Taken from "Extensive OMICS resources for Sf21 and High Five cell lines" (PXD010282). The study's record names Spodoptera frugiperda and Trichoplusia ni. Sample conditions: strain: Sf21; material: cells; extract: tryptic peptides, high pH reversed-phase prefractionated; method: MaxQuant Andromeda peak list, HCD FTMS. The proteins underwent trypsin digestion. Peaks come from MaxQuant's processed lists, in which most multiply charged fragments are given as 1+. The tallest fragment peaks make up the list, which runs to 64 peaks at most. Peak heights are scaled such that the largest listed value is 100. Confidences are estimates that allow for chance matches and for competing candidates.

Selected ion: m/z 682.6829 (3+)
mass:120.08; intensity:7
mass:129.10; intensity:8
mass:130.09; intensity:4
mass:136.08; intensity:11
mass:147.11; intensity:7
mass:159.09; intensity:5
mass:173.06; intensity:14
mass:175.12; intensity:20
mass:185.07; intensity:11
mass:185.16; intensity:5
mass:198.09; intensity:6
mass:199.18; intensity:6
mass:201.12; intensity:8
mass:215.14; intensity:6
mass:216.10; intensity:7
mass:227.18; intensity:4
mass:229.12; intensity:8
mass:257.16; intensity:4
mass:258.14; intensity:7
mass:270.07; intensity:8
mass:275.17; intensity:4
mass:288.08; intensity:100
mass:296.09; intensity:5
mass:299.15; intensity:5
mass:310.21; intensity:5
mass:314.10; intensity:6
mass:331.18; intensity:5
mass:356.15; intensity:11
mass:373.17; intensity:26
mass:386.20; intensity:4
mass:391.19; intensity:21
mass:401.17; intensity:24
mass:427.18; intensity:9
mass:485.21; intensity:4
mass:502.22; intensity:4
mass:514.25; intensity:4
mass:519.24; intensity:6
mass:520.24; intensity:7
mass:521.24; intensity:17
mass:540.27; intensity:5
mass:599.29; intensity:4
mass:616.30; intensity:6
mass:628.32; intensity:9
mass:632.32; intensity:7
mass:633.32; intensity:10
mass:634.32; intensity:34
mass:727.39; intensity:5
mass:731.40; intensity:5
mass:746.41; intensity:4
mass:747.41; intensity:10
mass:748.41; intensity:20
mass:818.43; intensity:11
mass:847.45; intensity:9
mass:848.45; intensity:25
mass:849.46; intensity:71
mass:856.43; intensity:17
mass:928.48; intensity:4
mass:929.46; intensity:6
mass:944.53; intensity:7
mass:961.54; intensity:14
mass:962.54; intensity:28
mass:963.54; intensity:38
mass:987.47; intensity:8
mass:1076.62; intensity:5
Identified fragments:
- 120.08: b2-H2O++
- 129.10: y1-H2O
- 130.09: y1-NH3
- 147.11: y1
- 159.09: immonium W
- 257.16: b2
- 258.14: y2-NH3
- 275.17: y2
- 386.20: y3-H2O
- 502.22: y4-NH3
- 519.24: y4
- 628.32: b5
- 632.32: y5
- 727.39: b6
- 731.40: y6
- 818.43: y7
- 856.43: b7
- 928.48: y8-H2O
- 929.46: y8-NH3
- 987.47: b8
Match: KQNAWVEMLQSVLDEQK
Confidence: secure, 99%
Mods: none | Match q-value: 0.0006